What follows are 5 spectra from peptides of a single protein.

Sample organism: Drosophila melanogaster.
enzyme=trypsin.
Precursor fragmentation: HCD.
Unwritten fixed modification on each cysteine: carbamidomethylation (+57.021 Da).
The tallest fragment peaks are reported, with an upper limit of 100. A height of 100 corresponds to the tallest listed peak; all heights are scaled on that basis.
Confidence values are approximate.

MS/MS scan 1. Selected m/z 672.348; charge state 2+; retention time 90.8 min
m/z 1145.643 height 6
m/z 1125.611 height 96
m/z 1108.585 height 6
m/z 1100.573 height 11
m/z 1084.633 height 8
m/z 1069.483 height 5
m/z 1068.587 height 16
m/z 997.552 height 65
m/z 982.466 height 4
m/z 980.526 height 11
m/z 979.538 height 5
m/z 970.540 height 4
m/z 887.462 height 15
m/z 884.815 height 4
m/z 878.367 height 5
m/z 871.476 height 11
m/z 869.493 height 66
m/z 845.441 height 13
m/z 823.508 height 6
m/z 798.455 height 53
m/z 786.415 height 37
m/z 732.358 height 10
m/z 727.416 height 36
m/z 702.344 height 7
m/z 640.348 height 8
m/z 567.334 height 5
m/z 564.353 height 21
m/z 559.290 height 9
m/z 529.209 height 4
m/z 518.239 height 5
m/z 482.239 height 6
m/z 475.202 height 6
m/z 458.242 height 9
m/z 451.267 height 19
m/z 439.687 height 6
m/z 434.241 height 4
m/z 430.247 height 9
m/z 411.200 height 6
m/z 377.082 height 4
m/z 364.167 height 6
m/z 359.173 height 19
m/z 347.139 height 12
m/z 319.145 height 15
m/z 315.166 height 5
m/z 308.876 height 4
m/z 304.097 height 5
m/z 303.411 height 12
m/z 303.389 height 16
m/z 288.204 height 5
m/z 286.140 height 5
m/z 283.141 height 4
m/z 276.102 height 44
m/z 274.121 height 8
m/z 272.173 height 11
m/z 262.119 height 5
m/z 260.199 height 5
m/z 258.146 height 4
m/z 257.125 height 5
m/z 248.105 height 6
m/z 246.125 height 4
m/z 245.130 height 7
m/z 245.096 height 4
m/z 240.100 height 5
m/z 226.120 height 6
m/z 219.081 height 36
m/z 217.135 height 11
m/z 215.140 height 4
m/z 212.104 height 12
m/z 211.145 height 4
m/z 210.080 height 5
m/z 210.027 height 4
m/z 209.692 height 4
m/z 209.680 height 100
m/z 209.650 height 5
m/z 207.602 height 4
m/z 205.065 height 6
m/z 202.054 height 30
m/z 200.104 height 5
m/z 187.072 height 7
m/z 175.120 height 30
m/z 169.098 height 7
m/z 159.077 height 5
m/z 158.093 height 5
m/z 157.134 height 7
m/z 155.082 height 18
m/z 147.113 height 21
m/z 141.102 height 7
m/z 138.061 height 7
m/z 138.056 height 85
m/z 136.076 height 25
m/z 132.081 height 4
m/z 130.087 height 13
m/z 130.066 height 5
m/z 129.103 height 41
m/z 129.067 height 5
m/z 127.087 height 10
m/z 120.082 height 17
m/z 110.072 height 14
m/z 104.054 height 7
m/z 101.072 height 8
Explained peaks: 175.120 y1 | 288.204 y2 | 451.267 y3 | 564.353 y4 | 727.416 y5 | 798.455 y6 | 869.493 y7 | 997.552 y8 | 1068.587 y9 | 1125.611 y10 | 219.081 b2 | 276.102 b3 | 347.139 b4 | 475.202 b5 | 158.093 y1-NH3 | 434.241 y3-NH3 | 980.526 y8-NH3 | 1108.585 y10-NH3 | 155.082 b2-CH4SO | 212.104 b3-CH4SO | 283.141 b4-CH4SO | 411.200 b5-CH4SO | 482.239 b6-CH4SO | 529.209 b6-NH3 | 248.105 a3 | 319.145 a4 | 640.348 parent-CH4SO++ | 129.067 internal GA | 200.104 internal AQ | 205.065 internal M(+15.99)G | 257.125 internal GAQ | 101.072 immonium Q | 104.054 immonium M | 136.076 immonium Y
Likeliest peptide: AM(+15.99)GAQAAYIYIR
Certainty: 0.99

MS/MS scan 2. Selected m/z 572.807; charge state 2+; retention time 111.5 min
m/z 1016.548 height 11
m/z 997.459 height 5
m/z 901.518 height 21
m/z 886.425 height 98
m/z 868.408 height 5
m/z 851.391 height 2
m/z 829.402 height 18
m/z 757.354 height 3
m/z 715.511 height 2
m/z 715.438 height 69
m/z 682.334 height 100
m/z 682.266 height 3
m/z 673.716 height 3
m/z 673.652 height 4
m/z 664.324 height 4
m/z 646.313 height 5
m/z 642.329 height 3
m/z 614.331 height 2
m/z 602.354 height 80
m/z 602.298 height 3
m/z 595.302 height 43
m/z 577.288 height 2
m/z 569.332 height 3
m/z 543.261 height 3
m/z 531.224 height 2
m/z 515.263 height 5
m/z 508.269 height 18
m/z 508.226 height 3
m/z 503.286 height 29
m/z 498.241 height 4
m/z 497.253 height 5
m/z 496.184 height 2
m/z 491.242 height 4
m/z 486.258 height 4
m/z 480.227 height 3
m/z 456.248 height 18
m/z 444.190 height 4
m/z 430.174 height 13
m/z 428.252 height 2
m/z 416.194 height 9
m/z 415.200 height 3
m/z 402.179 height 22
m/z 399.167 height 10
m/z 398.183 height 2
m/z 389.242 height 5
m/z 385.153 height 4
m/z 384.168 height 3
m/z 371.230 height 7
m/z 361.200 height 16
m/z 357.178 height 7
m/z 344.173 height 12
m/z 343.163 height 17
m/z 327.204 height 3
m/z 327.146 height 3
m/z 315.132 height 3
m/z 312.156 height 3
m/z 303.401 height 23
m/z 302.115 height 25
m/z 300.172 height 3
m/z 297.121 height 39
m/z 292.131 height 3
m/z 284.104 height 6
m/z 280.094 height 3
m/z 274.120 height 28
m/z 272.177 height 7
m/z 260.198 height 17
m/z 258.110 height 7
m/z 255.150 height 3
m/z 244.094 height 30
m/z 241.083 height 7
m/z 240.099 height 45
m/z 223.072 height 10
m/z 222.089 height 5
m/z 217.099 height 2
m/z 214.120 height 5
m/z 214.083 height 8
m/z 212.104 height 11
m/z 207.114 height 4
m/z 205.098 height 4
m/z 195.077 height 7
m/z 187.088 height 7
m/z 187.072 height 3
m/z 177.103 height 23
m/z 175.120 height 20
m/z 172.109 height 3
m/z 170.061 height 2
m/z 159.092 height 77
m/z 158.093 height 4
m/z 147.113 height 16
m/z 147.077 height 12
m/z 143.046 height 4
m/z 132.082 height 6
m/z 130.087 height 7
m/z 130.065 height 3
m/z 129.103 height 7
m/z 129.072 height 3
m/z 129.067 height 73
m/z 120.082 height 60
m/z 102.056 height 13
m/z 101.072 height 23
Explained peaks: 147.113 y1 | 260.198 y2 | 389.242 y3 | 503.286 y4 | 602.354 y5 | 715.438 y6 | 901.518 y7 | 1016.548 y8 | 129.067 b2 | 244.094 b3 | 430.174 b4 | 543.261 b5 | 642.329 b6 | 129.103 y1-H2O | 130.087 y1-NH3 | 371.230 y3-H2O | 486.258 y4-NH3 | 101.072 a2 | 402.179 a4 | 515.263 a5 | 614.331 a6 | 327.204 internal IVN | 343.163 internal VNE | 357.178 internal NEI | 415.200 internal DWI | 456.248 internal IVNE | 102.056 immonium E | 159.092 immonium W
Likeliest peptide: GADWIVNEIK
Certainty: 0.99
Probably mixed in: EQGFSSFWR, 2+, precursor 572.27. Ions: 175.120 y1 | 258.110 b2 | 315.132 b3 | 361.200 y2 | 508.269 y3 | 595.302 y4 | 682.334 y5 | 829.402 y6 | 886.425 y7

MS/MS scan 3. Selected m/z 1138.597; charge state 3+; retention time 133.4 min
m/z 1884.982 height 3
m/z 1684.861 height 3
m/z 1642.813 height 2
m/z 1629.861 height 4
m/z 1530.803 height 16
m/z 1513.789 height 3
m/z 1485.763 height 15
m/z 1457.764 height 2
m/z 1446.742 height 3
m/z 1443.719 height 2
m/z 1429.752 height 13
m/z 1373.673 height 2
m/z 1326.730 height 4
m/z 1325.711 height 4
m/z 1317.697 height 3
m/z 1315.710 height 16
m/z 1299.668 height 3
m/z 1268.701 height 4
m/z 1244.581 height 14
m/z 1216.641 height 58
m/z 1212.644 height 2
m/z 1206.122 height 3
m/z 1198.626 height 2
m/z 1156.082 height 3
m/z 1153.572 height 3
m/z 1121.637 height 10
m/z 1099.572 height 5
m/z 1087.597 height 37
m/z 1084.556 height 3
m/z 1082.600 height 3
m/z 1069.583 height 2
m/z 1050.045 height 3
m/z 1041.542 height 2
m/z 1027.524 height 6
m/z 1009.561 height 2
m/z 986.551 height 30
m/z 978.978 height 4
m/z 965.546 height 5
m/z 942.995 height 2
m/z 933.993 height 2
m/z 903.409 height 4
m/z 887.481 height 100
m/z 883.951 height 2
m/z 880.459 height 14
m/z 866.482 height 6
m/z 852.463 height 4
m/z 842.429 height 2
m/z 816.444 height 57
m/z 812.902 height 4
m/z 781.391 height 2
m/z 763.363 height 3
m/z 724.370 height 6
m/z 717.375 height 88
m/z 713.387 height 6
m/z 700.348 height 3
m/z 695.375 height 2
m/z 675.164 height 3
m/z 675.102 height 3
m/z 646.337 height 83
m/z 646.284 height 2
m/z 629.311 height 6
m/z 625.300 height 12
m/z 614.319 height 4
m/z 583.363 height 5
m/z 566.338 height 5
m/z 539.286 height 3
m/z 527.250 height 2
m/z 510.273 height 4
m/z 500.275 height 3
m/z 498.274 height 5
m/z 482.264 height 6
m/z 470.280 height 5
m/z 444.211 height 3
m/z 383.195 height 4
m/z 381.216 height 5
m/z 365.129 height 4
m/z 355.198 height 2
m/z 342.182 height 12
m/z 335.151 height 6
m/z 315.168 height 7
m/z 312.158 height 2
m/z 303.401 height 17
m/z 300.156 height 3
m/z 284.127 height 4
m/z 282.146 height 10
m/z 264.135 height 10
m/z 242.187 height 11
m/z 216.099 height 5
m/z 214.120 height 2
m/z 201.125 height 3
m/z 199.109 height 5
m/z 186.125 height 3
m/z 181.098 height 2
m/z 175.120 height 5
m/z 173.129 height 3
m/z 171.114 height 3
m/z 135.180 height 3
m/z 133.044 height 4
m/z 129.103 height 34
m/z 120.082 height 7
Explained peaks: 175.120 y1 | 335.151 y2 | 646.337 y5 | 717.375 y6 | 816.444 y7 | 887.481 y8 | 986.551 y9 | 1087.597 y10 | 1216.641 y11 | 1315.710 y12 | 1429.752 y13 | 1530.803 y14 | 1629.861 y15 | 242.187 b2 | 583.363 b5 | 866.482 b8 | 965.546 b9 | 1121.637 b11 | 1268.701 b12 | 1485.763 b14 | 842.429 b16++ | 1050.045 b20++ | 1099.572 b21++ | 1299.668 b25++ | 629.311 y5-NH3 | 700.348 y6-NH3 | 1069.583 y10-H2O | 1198.626 y11-H2O | 566.338 b5-NH3 | 883.951 b17-H2O++ | 1457.764 a14 | 171.114 internal VA | 173.129 internal TV-CO | 181.098 internal PT-H2O | 186.125 internal NV-CO | 199.109 internal PT | 201.125 internal TV | 214.120 internal NV | 216.099 internal TN | 282.146 internal PTT-H2O | 284.127 internal PAD | 300.156 internal PTT | 315.168 internal VTN | 342.182 internal PPF | 365.129 internal FGC | 383.195 internal PADV | 444.211 internal TNVE | 470.280 internal KPPF | 500.275 internal PTTVT | 510.273 internal PPFPA | 539.286 internal PADVGV | 614.319 internal PTTVTN | 625.300 internal PPFPAD | 120.082 immonium F | 133.044 immonium C(cam)
Likeliest peptide: LKPPFPADVGVFGCPTTVTNVETVAVAPTICR
Certainty: 0.99

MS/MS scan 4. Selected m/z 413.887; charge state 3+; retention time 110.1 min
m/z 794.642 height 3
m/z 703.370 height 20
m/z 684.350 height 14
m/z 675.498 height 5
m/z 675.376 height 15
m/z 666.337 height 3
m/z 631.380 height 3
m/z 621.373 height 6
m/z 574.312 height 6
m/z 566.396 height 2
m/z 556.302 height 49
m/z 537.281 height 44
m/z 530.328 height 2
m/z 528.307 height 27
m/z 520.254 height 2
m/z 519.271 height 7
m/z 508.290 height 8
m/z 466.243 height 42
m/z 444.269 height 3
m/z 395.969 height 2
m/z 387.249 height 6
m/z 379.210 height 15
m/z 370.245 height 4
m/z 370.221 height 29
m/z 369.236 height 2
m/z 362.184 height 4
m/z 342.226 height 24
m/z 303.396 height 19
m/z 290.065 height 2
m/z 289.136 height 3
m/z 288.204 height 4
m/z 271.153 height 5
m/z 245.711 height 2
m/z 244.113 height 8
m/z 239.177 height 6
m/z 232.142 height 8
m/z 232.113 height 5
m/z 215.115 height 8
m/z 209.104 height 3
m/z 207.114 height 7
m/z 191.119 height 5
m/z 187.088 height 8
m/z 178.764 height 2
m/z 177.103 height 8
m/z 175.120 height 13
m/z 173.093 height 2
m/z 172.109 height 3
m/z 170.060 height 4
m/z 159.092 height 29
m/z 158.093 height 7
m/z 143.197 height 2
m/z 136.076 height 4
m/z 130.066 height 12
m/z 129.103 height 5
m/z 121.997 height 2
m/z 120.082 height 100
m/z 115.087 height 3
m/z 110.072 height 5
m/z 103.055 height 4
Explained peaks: 175.120 y1 | 232.142 y2 | 379.210 y3 | 466.243 y4 | 537.281 y5 | 684.350 y6 | 271.153 b3 | 370.221 b4 | 556.302 b5 | 703.370 b6 | 158.093 y1-NH3 | 215.115 y2-NH3 | 362.184 y3-NH3 | 519.271 y5-H2O | 520.254 y5-NH3 | 666.337 y6-H2O | 177.103 b4-NH3++ | 342.226 a4 | 528.307 a5 | 675.376 a6 | 120.082 immonium F | 159.092 immonium W
Likeliest peptide: RGGVWFASFGR
Certainty: 0.99

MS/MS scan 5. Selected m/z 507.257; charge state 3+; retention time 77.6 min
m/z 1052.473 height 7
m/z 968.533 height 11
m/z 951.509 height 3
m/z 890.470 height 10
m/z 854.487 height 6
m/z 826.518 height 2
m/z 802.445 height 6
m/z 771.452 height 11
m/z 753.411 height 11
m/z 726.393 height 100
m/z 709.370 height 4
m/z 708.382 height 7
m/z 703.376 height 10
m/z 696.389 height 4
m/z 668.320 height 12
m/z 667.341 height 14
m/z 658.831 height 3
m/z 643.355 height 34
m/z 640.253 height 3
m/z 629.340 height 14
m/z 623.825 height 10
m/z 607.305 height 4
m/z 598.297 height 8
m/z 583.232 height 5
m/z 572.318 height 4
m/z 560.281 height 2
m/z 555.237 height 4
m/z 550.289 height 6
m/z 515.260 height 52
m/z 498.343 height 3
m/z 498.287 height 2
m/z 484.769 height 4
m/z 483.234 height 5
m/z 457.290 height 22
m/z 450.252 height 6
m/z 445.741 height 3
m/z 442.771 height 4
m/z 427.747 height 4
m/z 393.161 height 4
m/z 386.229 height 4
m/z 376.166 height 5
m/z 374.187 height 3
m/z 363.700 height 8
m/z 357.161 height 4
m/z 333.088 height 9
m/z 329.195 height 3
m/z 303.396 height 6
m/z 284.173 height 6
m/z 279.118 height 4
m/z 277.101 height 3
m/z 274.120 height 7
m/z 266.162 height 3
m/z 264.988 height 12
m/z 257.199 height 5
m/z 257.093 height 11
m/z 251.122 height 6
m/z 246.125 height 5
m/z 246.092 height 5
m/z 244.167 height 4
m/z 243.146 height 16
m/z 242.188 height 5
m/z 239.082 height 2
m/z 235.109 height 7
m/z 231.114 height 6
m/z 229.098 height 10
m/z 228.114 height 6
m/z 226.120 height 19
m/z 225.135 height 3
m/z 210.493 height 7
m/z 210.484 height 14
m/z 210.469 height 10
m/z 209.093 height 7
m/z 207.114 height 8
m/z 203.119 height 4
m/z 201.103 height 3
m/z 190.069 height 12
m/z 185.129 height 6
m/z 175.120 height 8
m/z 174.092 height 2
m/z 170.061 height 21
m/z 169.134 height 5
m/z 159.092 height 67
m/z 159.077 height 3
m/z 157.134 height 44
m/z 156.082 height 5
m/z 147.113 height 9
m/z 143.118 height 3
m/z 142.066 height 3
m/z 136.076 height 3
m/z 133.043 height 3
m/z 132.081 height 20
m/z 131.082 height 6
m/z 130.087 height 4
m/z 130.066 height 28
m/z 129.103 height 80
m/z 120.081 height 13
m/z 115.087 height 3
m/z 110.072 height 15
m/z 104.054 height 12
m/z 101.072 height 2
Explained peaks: 147.113 y1 | 244.167 y2 | 457.290 y4 | 572.318 y5 | 629.340 y6 | 726.393 y7 | 363.700 y7++ | 854.487 y8 | 427.747 y8++ | 968.533 y9 | 484.769 y9++ | 550.289 y10++ | 623.825 y11++ | 667.341 y12++ | 274.120 b2 | 129.103 y1-H2O | 130.087 y1-NH3 | 708.382 y7-H2O | 709.370 y7-NH3 | 951.509 y9-NH3 | 658.831 y12-NH3++ | 246.125 a2 | 374.187 internal MNK | 393.161 internal FMN | 483.234 internal PGDGR | 104.054 immonium M | 120.081 immonium F | 159.092 immonium W
Likeliest peptide: WSFMNKPGDGRPK
Certainty: 0.99

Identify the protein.
NADH dehydrogenase [ubiquinone] flavoprotein 1, mitochondrial (ND-51, Q9VMI3).

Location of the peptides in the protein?
GADWIVNEIK (87-96), WSFMNKPGDGRPK (114-126), AMGAQAAYIYIR (163-174), LKPPFPADVGVFGCPTTVTNVETVAVAPTICR (240-271), RGGVWFASFGR (272-282).

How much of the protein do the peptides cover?
The protein has 474 residues and they cover 78 of them (16%).